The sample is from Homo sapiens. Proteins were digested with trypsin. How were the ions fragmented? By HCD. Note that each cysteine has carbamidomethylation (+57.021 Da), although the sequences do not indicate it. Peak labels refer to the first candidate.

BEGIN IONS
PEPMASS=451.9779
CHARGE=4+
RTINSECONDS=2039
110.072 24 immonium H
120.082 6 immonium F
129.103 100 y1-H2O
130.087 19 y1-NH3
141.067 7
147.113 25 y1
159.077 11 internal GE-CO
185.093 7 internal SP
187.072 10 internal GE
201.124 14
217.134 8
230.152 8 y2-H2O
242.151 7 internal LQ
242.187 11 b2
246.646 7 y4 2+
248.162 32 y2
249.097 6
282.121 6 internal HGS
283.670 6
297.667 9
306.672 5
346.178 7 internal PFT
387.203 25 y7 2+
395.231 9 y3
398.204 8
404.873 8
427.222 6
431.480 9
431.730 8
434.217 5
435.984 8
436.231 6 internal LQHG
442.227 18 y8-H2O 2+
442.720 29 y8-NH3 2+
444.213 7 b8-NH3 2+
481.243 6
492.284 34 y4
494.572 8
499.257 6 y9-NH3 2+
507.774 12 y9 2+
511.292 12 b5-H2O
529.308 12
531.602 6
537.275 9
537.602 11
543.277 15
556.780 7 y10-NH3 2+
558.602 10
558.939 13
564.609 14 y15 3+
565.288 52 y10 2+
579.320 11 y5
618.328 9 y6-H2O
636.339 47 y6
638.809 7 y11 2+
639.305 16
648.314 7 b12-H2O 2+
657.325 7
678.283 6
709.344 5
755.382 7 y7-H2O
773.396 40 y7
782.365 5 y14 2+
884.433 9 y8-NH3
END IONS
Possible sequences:
1) LKGETM[Oxidation]DLQHGSPFTK, probability 0.99
Calculated monoisotopic mass: 1803.8825 Da | Explained intensity: 74% | Bonds covered: 12 of 15 | From protein: L-lactate dehydrogenase A-like 6B (LDHAL6B, Q9BYZ2) | Location: 107-122 | Taxon: Homo sapiens | Precursor neutral mass: 1803.882 Da | Stretches of unproven order: G3-T5, L8-Q9